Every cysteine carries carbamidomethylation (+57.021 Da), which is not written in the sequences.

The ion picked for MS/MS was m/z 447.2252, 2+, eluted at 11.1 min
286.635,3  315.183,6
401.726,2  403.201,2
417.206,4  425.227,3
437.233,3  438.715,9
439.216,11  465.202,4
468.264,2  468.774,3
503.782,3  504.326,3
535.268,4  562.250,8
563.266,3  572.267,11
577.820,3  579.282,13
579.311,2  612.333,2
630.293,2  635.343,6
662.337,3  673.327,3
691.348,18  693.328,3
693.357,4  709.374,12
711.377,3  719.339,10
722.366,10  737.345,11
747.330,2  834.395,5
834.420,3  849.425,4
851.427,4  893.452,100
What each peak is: 579.282 = y4, 737.345 = y6, 315.183 = b3, 572.267 = b5, 286.635 = b5(2+), 719.339 = b6, 465.202 = y3-NH3, 562.250 = y4-NH3, 691.348 = a6, 438.715 = parent-NH3(2+), 893.452 = parent
Leading candidate: RGTPCFR 90%
Chemical formula: C37H60N14O10S | Calculated mass: 892.4338 Da | Intensity explained: 62% | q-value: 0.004 | Neutral mass: 892.436 Da | Termini: one end was not made by the enzyme | Order not fixed by the main ion series: G2-T3, P4-C5

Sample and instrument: The sample was taken from Arabidopsis thaliana. The sample: material: seedlings; time: 10 days; extract: anti-GFP immunoprecipitation. Proteolytic enzyme: trypsin. Mass spectrometer timsTOF Pro, fragmentation CID.